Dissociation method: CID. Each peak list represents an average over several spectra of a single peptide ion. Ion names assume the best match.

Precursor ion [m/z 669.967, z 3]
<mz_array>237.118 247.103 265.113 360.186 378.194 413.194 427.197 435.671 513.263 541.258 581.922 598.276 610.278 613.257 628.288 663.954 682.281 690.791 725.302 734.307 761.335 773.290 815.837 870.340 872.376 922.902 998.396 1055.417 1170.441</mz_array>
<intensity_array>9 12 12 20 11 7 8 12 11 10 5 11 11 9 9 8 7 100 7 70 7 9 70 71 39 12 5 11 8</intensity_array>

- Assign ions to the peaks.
  y3 +HDR = 427.197, y5 +AD = 613.257, y6 +C[Carbamidomethyl] = 773.290, y7 +P = 870.340, y7^2 = 435.671, y8 +Q = 998.396, y9 +G = 1055.417, y10 +D = 1170.441, y12^2 +PL = 690.791, y13^2 +S = 734.307, y14^2 +Y = 815.837, y15^2 +I = 872.376, y15^3 = 581.922, y16^2 +T = 922.902, b2 +YT = 265.113, b3 +I = 378.194, b4 +Y = 541.258, b5 +S = 628.288, y12-17^2 = 682.281, y13-18^2 = 725.302, b2-18 = 247.103, b3-18 = 360.186, b5-18 = 610.278, a2 = 237.118, a4 = 513.263, p-18^3 = 663.954, internal SPLD = 413.194

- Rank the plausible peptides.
  YTIYSPLDGQPC[Carbamidomethyl]ADHDR [high]